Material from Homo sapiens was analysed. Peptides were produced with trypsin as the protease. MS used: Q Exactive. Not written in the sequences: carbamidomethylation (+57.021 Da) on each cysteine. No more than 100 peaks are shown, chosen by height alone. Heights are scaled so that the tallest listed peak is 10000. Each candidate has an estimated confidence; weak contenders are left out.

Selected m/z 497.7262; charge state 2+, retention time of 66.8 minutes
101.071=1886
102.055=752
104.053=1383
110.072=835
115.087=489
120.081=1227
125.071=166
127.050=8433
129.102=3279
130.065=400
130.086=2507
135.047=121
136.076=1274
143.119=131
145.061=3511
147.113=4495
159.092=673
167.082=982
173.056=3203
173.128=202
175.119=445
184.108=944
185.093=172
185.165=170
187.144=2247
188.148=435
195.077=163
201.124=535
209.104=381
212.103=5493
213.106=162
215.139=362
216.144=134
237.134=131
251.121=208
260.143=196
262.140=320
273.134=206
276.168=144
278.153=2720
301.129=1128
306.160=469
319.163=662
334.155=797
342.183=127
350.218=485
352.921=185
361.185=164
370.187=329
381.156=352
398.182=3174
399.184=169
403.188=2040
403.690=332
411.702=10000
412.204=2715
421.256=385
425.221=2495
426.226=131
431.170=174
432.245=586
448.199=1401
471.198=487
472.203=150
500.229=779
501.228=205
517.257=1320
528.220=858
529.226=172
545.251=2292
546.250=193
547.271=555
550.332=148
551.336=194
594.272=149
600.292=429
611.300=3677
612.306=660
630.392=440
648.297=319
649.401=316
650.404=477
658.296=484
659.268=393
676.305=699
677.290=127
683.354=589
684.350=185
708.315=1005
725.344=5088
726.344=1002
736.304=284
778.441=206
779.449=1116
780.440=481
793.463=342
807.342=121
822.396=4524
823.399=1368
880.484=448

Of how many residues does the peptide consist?
A total of 8 residues.

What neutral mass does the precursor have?
A neutral mass of 993.438 Da follows from (m/z − 1.00728) × 2.

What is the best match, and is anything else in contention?
GDPNWFMK (99%)

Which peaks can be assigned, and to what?
104.05 immonium M, 120.08 immonium F, 129.10 y1-H2O, 130.09 y1-NH3, 145.06 a2, 147.11 y1, 159.09 immonium W, 173.06 b2, 184.11 internal-PN-CO, 212.10 internal-PN, 213.11 internal-PN iso1, 260.14 y2-H2O, 273.13 internal-NW-CO, 278.15 y2, 301.13 internal-NW, 306.16 internal-WF-CO, 334.16 internal-WF, 398.18 internal-PNW, 399.18 internal-PNW iso1, 403.19 y6-NH3++, 403.69 y6-NH3++ iso1, 411.70 y6++, 412.20 y6++ iso1, 425.22 y3, 426.23 y3 iso1, 448.20 internal-NWF, 545.25 internal-PNWF, 546.25 internal-PNWF iso1, 594.27 y4-NH3, 611.30 y4, 612.31 y4 iso1, 708.32 y5-NH3, 725.34 y5, 726.34 y5 iso1, 822.40 y6, 823.40 y6 iso1

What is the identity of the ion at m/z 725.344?
That's y5 at m/z 725.344, in other words the last 5 residues (NWFMK), charge 1+.